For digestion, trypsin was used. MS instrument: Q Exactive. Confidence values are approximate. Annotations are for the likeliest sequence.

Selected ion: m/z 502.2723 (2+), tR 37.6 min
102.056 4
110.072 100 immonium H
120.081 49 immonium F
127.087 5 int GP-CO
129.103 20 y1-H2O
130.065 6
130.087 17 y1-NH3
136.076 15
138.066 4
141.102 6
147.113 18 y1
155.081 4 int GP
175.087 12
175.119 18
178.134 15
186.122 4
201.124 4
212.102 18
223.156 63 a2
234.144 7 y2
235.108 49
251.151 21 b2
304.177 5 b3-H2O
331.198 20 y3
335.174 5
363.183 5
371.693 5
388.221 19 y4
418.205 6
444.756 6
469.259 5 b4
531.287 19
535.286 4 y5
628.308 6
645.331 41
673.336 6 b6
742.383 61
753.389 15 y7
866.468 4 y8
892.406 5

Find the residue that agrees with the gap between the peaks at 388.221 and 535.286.
Difference 147.065, in line with phenylalanine (F) (residue mass 147.068).

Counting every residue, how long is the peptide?
The peptide has 9 residues.

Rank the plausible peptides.
HIAFFGPSK (0.99)

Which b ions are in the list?
b2, b4 and b6.

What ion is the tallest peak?
m/z 110.072, ion immonium H, the immonium ion of histidine.

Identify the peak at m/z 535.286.
At m/z 535.286 the ion is y5, which denotes the last 5 residues (FGPSK), charge 1+.